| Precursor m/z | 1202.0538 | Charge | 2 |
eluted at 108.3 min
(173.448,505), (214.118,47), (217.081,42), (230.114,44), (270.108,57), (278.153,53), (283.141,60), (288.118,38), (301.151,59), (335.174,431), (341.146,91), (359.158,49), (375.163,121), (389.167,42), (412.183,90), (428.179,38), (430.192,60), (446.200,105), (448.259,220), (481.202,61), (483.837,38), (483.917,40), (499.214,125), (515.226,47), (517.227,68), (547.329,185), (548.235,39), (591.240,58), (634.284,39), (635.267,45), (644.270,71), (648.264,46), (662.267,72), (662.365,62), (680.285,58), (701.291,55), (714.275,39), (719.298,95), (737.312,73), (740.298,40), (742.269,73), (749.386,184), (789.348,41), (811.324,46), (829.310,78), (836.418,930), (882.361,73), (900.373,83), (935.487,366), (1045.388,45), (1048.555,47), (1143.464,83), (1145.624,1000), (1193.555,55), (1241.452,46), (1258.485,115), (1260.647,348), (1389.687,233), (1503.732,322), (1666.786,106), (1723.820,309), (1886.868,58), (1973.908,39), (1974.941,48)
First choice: AAASESYGYNEDPIVSSDVIGMK (high, 99%)
Mods: none
Mass error: -0.7 ppm
Share of listed intensity explained: 76%
Bond coverage: 17 of 22
Source protein: Glyceraldehyde 3-phosphate dehydrogenase domain protein (CLOSTASPAR_02116, C0CYN9)
Location: 190-212
Neutral mass: 2402.093 Da
Order not fixed by the main ion series: P13-I14, S17-D18, M22-K23
Annotated peaks: 214.12 [b3], 217.08 [internal-SE], 230.11 [internal-AAS], 270.11 [internal-ASE-H2O], 278.15 [y2], 283.14 [b4-H2O], 288.12 [internal-ASE], 301.15 [b4], 335.17 [y3], 359.16 [internal-AASE], 389.17 [internal-VSSD], 412.18 [b5-H2O], 430.19 [b5], 448.26 [y4], 499.21 [b6-H2O], 517.23 [b6], 547.33 [y5], 680.29 [b7], 719.30 [b8-H2O], 737.31 [b8], 749.39 [y7], 836.42 [y8], 882.36 [b9-H2O], 900.37 [b9], 935.49 [y9], 1143.46 [b11], 1145.62 [y11], 1193.56 [prec-NH3²⁺], 1241.45 [b12-NH3], 1258.49 [b12], 1260.65 [y12], 1389.69 [y13], 1503.73 [y14], 1666.79 [y15], 1723.82 [y16], 1886.87 [y17], 1973.91 [y18]

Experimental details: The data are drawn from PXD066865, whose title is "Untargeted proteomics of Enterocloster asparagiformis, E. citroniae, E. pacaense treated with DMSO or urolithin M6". Sample details: material: cell lysate; treatment: vehicle (DMSO); time: 4 h. Protease: trypsin. The mass spectrometer was Orbitrap Fusion.